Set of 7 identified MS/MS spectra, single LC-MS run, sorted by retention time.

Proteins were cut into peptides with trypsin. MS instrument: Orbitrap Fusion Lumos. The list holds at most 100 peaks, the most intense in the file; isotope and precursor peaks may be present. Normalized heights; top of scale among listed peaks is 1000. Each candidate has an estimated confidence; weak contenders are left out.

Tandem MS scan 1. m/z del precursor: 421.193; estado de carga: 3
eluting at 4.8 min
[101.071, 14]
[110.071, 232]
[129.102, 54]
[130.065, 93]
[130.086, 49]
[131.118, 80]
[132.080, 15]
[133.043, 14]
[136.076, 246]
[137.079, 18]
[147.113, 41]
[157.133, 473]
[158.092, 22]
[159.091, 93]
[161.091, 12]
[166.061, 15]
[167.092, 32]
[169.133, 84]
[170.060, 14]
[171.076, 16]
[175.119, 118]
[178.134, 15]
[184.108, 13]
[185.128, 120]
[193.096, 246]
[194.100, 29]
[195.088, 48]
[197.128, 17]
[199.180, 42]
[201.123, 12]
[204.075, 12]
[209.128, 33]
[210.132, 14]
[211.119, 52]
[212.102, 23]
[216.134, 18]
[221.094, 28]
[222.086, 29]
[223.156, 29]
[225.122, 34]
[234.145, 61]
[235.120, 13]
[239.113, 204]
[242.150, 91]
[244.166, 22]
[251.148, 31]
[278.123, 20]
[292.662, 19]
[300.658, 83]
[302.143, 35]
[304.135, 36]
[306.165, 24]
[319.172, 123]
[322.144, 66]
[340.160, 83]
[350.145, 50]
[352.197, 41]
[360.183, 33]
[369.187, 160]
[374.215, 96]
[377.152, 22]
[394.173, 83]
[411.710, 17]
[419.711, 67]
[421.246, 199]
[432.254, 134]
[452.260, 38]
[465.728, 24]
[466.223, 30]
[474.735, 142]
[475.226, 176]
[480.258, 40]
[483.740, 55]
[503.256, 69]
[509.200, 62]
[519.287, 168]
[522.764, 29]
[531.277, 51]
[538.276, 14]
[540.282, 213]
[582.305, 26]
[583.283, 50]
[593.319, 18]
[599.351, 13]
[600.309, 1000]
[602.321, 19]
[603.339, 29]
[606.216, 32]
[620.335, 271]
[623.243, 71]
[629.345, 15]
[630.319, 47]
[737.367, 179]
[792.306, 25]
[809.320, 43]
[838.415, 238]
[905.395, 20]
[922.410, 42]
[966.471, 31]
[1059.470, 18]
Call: TTHLWNDC(+57.02)SK (prob. 0.90)
Mods: carbamidomethylation on C8 | Neutral mass: 1260.557 Da | Order not shown by the fragments: none
Ions assigned: 110.071 = imm(H), 159.091 = imm(W), 394.173 = y3, 340.160 = b3, 623.243 = y5, 509.200 = y4, 234.145 = y2, 129.102 = y1-18, 130.086 = y1-17, 809.320 = y6, 922.410 = y7, 147.113 = y1, 606.216 = y5-17, 377.152 = y3-17, 1059.470 = y8, 216.134 = y2-18, 133.043 = imm(C(cam))

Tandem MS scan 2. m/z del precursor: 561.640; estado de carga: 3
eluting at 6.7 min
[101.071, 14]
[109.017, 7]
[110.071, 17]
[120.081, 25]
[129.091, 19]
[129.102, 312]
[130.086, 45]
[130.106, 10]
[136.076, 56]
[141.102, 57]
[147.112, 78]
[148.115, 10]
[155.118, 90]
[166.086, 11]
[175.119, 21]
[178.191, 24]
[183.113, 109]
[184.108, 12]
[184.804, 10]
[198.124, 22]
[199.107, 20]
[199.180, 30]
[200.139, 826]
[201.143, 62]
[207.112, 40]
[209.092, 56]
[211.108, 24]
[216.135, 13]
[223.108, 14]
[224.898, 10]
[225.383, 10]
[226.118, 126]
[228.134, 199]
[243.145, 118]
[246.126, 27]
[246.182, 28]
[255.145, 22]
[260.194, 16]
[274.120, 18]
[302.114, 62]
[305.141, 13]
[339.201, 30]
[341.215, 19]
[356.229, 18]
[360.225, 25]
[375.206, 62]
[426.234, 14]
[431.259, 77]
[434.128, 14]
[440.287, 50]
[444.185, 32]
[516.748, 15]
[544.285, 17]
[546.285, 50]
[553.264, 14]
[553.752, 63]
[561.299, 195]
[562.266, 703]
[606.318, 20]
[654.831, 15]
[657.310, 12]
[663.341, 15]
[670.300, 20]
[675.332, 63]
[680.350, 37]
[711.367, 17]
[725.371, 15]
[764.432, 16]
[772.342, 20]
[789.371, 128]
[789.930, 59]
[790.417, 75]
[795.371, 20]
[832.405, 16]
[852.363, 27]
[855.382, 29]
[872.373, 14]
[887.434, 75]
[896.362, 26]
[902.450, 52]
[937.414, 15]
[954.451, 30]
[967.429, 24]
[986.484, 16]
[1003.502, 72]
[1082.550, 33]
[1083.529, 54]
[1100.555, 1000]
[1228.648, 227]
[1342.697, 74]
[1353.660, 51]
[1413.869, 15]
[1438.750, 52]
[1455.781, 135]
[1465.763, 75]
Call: NIINKPTINEDANVK (prob. 0.99)
Mods: none | Neutral mass: 1681.898 Da | Order not shown by the fragments: N1-I2
Ions assigned: 1100.555 = y10, 200.139 = a2, 129.102 = y1-18, 1228.648 = y11, 228.134 = b2, 1455.781 = y13, 789.371 = y7, 243.145 = NK internal, 147.112 = y1, 431.259 = y4, 1342.697 = y12, 1003.502 = y9, 675.332 = y6, 201.143 = a2 isotope, 1083.529 = y10-17, 1438.750 = y13-17, 902.450 = y8, 440.287 = KPTI internal, 546.285 = y5, 130.086 = y1-17, 1082.550 = y10-18, 246.182 = y2, 360.225 = y3, 211.108 = b2-17, 670.300 = PTINED internal, 199.107 = PT internal, 606.318 = y11-17(2+), 772.342 = y7-17, 341.215 = b3, 356.229 = INK internal, 986.484 = y9-17, 764.432 = b7-17, 663.341 = y12-17(2+), 426.234 = PTIN internal, 216.135 = y4(2+), 657.310 = y6-18, 130.106 = y1-18 isotope, 148.115 = y1 isotope

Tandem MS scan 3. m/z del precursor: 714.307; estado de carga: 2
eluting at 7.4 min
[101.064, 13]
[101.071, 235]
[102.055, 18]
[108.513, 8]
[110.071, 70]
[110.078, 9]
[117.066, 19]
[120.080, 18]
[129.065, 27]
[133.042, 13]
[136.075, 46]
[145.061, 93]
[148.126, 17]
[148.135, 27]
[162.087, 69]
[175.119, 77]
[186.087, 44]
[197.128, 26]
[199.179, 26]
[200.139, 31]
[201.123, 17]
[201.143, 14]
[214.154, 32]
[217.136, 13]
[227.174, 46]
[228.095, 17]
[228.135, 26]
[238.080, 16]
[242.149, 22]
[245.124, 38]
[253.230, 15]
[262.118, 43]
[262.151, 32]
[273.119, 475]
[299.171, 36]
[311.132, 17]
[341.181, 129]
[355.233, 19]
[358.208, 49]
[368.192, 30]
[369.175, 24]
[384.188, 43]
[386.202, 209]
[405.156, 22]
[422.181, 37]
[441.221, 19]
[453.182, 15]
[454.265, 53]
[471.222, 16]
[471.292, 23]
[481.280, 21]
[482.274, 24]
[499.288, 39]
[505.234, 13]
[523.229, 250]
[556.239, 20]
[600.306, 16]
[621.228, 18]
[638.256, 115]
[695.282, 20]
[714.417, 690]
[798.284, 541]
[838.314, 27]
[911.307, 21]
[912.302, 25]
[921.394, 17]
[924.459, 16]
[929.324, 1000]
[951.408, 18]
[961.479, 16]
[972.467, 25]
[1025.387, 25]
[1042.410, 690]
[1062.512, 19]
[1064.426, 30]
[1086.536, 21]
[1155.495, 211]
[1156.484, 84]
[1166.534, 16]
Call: SGQLLMC(+57.02)DTC(+57.02)SR (prob. 0.99)
Mods: carbamidomethylation on C7 and carbamidomethylation on C10 | Neutral mass: 1426.599 Da | Order not shown by the fragments: S1-G2
Ions assigned: 929.324 = y7, 1042.410 = y8, 798.284 = y6, 273.119 = b3, 523.229 = y4, 101.071 = imm(Q), 1155.495 = y9, 386.202 = b4, 638.256 = y5, 145.061 = b2, 175.119 = y1, 358.208 = a4, 227.174 = LL internal, 186.087 = GQ internal, 499.288 = b5, 245.124 = a3, 422.181 = y3, 299.171 = GQL internal, 214.154 = QL-28 internal, 262.151 = y2, 368.192 = b4-18, 199.179 = LL-28 internal, 1025.387 = y8-17, 912.302 = y7-17, 369.175 = b4-17, 471.292 = a5, 405.156 = y3-17, 242.149 = QL internal, 911.307 = y7-18, 481.280 = b5-18, 117.066 = a2, 355.233 = QLL internal, 621.228 = y5-17, 133.042 = imm(C(cam))

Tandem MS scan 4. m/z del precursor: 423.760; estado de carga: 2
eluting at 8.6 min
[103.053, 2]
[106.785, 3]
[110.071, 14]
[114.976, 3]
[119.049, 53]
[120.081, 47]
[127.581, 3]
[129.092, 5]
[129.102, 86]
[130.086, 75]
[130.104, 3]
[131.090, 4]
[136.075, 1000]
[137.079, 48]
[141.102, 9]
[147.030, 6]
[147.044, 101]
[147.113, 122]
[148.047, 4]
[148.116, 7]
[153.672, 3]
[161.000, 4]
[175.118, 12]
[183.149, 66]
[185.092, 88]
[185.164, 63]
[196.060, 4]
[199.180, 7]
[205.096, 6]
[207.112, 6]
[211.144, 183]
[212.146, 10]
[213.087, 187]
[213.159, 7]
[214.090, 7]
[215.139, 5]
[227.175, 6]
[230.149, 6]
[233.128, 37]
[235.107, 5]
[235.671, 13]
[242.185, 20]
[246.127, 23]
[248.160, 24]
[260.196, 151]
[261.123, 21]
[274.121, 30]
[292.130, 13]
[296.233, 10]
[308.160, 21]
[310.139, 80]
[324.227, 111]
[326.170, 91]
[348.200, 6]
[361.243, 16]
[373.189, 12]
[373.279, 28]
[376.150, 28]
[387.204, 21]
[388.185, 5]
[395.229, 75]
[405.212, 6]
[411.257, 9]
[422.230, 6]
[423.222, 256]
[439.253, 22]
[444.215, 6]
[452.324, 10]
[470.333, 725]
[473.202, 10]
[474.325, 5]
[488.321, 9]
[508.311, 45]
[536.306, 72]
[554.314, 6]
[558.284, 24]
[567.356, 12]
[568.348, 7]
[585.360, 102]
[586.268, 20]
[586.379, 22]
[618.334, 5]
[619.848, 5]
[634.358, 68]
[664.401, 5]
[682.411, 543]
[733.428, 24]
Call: LVC(+57.02)LLTK (prob. 0.90)
Mods: carbamidomethylation on C3 | Neutral mass: 845.505 Da | Order not shown by the fragments: none
Ions assigned: 147.113 = y1, 129.102 = y1-18, 130.086 = y1-17, 634.358 = y5, 185.164 = a2, 733.428 = y6, 248.160 = y2, 361.243 = y3, 373.189 = b3, 148.116 = y1 isotope, 213.159 = b2, 230.149 = y2-18, 474.325 = y4, 131.090 = y1-17 isotope, 130.104 = y1-18 isotope

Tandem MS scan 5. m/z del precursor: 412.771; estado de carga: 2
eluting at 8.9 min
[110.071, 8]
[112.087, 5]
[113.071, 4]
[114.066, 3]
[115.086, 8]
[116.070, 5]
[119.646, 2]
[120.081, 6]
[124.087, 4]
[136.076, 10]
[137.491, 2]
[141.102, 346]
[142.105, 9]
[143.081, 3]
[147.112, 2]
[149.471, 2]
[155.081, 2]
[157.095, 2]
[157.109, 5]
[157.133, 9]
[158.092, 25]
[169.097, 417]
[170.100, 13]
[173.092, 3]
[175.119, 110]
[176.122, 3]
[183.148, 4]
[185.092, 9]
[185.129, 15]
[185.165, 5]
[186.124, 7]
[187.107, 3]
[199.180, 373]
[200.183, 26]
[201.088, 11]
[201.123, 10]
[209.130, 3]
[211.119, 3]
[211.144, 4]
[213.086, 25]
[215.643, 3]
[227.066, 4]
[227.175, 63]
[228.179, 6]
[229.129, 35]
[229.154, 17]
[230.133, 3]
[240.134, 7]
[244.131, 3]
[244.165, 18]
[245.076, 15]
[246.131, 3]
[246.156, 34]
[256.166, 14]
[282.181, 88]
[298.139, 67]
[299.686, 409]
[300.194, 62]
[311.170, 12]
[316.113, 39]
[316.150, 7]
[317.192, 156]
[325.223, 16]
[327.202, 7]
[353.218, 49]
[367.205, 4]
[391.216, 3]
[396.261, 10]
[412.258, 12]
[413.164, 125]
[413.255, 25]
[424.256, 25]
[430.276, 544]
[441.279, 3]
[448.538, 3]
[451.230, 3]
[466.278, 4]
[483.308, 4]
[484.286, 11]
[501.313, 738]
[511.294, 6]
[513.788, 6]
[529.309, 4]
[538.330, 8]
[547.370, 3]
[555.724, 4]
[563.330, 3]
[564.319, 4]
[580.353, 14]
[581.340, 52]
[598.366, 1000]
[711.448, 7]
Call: LLPALAAR (prob. 0.99)
Mods: none | Neutral mass: 823.527 Da | Order not shown by the fragments: none
Ions assigned: 598.366 = y6, 501.313 = y5, 430.276 = y4, 169.097 = PA internal, 299.686 = y6(2+), 199.180 = a2, 141.102 = PA-28 internal, 317.192 = y3, 175.119 = y1, 282.181 = LPA internal, 227.175 = b2, 581.340 = y6-17, 353.218 = PALA internal, 229.129 = y2-17, 246.156 = y2, 200.183 = a2 isotope, 424.256 = PALAA internal, 158.092 = y1-17, 185.129 = AL internal, 256.166 = ALA internal, 170.100 = PA internal isotope, 484.286 = y5-17, 157.133 = AL-28 internal, 142.105 = PA-28 internal isotope, 115.086 = AA-28 internal, 711.448 = y7, 327.202 = ALAA internal, 228.179 = b2 isotope, 112.087 = imm(R-17), 157.109 = y1-18, 183.148 = LP-28 internal, 211.144 = LP internal, 230.133 = y2-17 isotope, 143.081 = AA internal, 215.643 = y4(2+), 176.122 = y1 isotope

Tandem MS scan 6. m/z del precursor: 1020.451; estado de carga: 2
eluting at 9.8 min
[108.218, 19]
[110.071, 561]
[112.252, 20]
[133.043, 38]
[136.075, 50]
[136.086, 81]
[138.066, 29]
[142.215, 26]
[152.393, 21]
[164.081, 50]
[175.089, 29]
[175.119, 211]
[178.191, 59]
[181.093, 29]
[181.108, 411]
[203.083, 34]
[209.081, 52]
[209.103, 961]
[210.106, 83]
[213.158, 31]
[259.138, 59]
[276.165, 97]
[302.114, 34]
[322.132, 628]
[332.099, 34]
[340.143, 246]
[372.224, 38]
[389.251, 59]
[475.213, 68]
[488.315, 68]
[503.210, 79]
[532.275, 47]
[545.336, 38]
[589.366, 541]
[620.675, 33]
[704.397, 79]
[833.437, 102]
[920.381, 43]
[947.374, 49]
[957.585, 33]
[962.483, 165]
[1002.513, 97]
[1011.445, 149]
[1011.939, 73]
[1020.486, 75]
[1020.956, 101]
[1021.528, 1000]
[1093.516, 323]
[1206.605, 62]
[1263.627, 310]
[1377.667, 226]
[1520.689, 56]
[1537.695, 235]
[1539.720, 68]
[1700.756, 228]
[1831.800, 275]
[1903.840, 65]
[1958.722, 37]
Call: HAMYC(+57.02)NGLMEEDTVLTR (prob. 0.99)
Mods: carbamidomethylation on C5 | Neutral mass: 2038.887 Da | Order not shown by the fragments: H1-A2
Ions assigned: 209.103 = b2, 322.132 = b3-18, 110.071 = imm(H), 589.366 = y5, 181.108 = a2, 1093.516 = y9, 1263.627 = y11, 1831.800 = y15, 340.143 = b3, 1537.695 = y13, 1700.756 = y14, 1377.667 = y12, 175.119 = y1, 962.483 = y8, 1011.445 = precursor-18(2+), 833.437 = y7, 276.165 = y2, 210.106 = b2 isotope, 704.397 = y6, 503.210 = b4, 1011.939 = precursor-18(2+) isotope, 475.213 = a4, 488.315 = y4, 1206.605 = y10, 389.251 = y3, 259.138 = y2-17, 1520.689 = y13-17, 136.075 = imm(Y), 947.374 = b8, 133.043 = imm(C(cam)), 372.224 = y3-17, 203.083 = AM internal, 332.099 = C(+57.02)NG internal, 213.158 = VL internal, 175.089 = AM-28 internal

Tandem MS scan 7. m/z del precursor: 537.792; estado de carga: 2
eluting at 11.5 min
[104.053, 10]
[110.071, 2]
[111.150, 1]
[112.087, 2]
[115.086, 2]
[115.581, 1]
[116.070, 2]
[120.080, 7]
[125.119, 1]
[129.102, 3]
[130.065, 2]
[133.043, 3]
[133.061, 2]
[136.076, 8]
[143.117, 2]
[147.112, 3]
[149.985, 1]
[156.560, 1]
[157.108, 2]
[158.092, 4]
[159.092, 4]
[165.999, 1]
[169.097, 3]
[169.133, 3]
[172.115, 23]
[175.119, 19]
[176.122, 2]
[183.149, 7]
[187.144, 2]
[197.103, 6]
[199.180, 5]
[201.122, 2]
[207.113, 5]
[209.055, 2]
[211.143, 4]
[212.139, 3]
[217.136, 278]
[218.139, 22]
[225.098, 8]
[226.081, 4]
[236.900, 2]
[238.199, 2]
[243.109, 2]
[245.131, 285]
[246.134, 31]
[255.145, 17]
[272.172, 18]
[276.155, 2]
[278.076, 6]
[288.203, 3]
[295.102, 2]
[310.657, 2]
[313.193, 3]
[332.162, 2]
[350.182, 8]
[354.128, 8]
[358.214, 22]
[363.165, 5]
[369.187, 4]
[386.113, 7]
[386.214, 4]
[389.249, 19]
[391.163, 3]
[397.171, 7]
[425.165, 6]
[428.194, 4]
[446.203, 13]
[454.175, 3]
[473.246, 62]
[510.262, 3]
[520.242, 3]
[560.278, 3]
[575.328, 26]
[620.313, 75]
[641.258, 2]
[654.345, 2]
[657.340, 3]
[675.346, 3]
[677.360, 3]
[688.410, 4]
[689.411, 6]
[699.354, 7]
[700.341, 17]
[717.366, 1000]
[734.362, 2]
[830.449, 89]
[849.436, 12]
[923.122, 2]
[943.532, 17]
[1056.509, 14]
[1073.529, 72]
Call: MLIPFSNPR (prob. 0.99)
Mods: none | Neutral mass: 1073.569 Da | Order not shown by the fragments: none
Ions assigned: 717.366 = y6, 245.131 = b2, 217.136 = a2, 830.449 = y7, 620.313 = y5, 473.246 = y4, 246.134 = b2 isotope, 218.139 = a2 isotope, 358.214 = b3, 175.119 = y1, 272.172 = y2, 700.341 = y6-17, 943.532 = y8, 255.145 = y2-17, 446.203 = PFSN internal, 104.053 = imm(M), 350.182 = y6-18(2+), 120.080 = imm(F), 183.149 = IP-28 internal, 699.354 = y6-18, 369.187 = y3-17, 386.214 = y3, 158.092 = y1-17, 211.143 = IP internal, 332.162 = PFS internal, 310.657 = y5(2+), 112.087 = imm(R-17), 176.122 = y1 isotope, 157.108 = y1-18